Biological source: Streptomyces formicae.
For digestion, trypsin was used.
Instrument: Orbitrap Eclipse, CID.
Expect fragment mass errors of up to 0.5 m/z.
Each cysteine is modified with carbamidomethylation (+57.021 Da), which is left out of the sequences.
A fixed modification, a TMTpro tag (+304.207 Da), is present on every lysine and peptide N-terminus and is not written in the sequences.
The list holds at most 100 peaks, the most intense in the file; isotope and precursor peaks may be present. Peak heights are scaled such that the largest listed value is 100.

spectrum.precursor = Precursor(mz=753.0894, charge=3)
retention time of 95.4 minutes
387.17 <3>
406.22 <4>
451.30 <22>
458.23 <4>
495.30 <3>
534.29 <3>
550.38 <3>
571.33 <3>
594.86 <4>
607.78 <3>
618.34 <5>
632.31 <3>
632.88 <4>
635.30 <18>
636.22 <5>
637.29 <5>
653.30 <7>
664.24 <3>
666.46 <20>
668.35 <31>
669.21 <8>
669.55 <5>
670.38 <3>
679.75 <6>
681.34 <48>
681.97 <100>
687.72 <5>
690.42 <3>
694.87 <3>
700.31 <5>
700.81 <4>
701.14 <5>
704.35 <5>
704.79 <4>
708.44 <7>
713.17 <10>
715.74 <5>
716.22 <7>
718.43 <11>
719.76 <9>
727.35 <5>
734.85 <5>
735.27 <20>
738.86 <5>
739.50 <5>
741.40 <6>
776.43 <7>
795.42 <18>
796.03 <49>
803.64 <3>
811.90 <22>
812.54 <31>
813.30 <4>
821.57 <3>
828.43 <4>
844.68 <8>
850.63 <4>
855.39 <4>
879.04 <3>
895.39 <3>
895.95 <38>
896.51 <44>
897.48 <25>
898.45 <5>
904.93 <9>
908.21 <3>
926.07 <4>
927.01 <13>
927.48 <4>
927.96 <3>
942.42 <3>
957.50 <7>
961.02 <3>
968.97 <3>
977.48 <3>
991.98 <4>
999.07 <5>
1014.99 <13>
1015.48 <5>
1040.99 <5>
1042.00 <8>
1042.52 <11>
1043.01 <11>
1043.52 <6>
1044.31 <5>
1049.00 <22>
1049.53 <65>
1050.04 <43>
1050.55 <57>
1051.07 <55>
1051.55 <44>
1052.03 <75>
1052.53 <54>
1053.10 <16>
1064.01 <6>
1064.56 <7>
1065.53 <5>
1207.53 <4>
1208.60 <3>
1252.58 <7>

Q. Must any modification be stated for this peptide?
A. No modification to report.

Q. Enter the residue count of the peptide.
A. Number of residues: 13.

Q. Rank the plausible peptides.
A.
- TFDLDFFKPYVTR (99%)

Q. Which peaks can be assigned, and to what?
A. b1 at 406.22, y5 at 635.30, y5 isotope at 636.22, b3 at 668.35, b3 isotope at 669.21, y8 2+ at 681.34, y10 2+ at 795.42, b8 2+ at 811.90, b5 at 896.51, b5 isotope at 897.48, b12 2+ at 1042.52

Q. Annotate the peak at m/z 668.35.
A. The ion at m/z 668.35 is b3, corresponding to the first 3 residues (TFD), charge 1+.

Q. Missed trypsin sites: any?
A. No missed cleavages.